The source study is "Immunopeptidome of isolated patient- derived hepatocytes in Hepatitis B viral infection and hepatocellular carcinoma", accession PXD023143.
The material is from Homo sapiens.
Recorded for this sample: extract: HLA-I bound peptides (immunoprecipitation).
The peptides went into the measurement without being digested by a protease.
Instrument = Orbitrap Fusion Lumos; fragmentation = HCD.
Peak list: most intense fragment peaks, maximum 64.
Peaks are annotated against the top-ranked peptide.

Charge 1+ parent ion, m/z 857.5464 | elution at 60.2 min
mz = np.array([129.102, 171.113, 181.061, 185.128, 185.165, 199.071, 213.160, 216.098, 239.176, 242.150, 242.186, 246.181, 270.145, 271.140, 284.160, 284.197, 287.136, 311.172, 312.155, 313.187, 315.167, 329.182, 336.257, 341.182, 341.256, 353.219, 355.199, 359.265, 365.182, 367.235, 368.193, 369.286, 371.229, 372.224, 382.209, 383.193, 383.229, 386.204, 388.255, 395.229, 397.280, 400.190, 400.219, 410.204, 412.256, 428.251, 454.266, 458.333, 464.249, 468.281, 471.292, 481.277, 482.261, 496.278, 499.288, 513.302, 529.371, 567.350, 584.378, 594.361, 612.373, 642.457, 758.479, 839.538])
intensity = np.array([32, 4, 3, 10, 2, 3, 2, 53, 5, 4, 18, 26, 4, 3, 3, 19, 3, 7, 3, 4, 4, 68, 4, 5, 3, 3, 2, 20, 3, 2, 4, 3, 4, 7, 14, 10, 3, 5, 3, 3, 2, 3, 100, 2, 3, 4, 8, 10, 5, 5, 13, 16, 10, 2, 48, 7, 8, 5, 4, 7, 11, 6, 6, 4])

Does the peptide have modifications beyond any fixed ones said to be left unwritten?
Nope.

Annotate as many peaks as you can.
y2 +KV (246.18) | y3 +L (359.27) | y4 +V (458.33) | y5 +A (529.37) | y6 +L (642.46) | b2 +SQ (216.10) | b3 +L (329.18) | b4 +A (400.22) | b5 +V (499.29) | b6 +L (612.37) | y3-18 (341.26) | b4-18 (382.21) | b4-17 (383.19) | b5-18 (481.28) | b5-17 (482.26) | b6-18 (594.36) | a4 (372.22) | a5 (471.29) | a6 (584.38) | parent-18 (839.54) | int(AV) (171.11) | int(LA) (185.13) | int(VL-28) (185.17) | int(VL) (213.16) | int(QL) (242.15) | int(LK) (242.19) | int(LAV) (284.20) | int(QLA) (313.19) | int(LAVL) (397.28) | int(QLAV) (412.26)

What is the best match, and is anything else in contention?
1) SQLAVLKV (prob. 99%)

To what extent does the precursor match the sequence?
The m/z should be 857.5455 in theory, so the error is +1.1 ppm.

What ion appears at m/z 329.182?
The peak at m/z 329.182 comes from b3, that is, the first 3 residues (SQL), charge 1+.